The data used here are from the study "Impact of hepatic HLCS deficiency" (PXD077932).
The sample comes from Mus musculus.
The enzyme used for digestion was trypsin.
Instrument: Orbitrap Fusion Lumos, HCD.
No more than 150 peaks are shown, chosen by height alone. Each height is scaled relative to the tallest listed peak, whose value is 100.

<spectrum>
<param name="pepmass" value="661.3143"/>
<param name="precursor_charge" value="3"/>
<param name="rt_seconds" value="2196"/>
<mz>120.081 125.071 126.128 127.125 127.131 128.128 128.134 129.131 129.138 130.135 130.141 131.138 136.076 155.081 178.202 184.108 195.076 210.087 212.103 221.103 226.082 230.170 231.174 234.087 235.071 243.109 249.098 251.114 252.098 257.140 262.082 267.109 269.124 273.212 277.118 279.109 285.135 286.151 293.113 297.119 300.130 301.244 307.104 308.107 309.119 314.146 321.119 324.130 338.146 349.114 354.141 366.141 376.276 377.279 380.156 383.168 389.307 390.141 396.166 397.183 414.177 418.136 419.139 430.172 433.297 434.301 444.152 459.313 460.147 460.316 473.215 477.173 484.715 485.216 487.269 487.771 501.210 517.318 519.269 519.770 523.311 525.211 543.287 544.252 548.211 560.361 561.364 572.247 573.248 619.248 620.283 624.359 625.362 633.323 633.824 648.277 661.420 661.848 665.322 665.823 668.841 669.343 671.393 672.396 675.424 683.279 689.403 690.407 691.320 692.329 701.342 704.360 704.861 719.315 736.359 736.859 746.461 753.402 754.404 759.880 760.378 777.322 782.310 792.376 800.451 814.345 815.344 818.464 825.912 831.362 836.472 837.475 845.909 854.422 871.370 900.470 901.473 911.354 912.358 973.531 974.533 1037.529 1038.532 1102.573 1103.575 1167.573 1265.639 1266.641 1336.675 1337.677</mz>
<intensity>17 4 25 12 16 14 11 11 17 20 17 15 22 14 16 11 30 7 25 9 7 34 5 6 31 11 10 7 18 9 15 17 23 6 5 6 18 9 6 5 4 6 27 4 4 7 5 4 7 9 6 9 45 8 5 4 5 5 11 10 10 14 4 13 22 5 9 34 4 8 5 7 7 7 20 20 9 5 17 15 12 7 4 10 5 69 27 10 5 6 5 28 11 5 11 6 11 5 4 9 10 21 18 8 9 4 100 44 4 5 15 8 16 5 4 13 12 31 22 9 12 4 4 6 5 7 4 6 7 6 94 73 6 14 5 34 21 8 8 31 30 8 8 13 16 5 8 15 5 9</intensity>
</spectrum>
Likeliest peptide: NPGNQAAYEHFETM[+15.9949]K[+229.1629], probability 0.99
Chemical formula: C83[13C]4H129N22[15N]O28S
Calculated monoisotopic mass: 1980.9203 Da
Precursor error: +0.4 ppm
Bond coverage: 11 of 14
Species: Mus musculus
Annotated peaks: 120.081: imm(F) | 126.128: reporter | 127.125: reporter | 127.131: reporter | 128.128: reporter | 128.134: reporter | 129.131: reporter | 129.138: reporter | 130.135: reporter | 130.141: reporter | 131.138: reporter | 136.076: imm(Y) | 184.108: a2 | 195.076: b2-NH3 | 212.103: b2 | 230.170: intact tag | 231.174: intact tag iso1 | 251.114: b3-H2O | 252.098: b3-NH3 | 269.124: b3 | 300.130: GNQ internal | 314.146: NQA internal | 366.141: b4-NH3 | 376.276: y1 | 377.279: y1 iso1 | 383.168: b4 | 396.166: EHF-H2O internal | 397.183: PGNQ internal | 414.177: EHF internal | 430.172: YEH internal | 459.313: y2-CH4SO | 460.316: y2-CH4SO iso1 | 487.269: y6-CH4SO++ | 487.771: y6-CH4SO++ iso1 | 501.210: AYEH internal | 519.269: y6++ | 519.770: y6++ iso1 | 523.311: y2 | 560.361: y3-CH4SO | 561.364: y3-CH4SO iso1 | 624.359: y3 | 625.362: y3 iso1 | 633.323: y8-CH4SO++ | 665.322: y8++ | 689.403: y4-CH4SO | 690.407: y4-CH4SO iso1 | 692.329: y9-NH3++ | 704.360: y10-CH4SO++ | 736.359: y10++ | 753.402: y4 | 754.404: y4 iso1 | 836.472: y5-CH4SO | 837.475: y5-CH4SO iso1 | 900.470: y5 | 901.473: y5 iso1 | 973.531: y6-CH4SO | 974.533: y6-CH4SO iso1 | 1037.529: y6 | 1038.532: y6 iso1 | 1102.573: y7-CH4SO | 1103.575: y7-CH4SO iso1 | 1265.639: y8-CH4SO | 1336.675: y9-CH4SO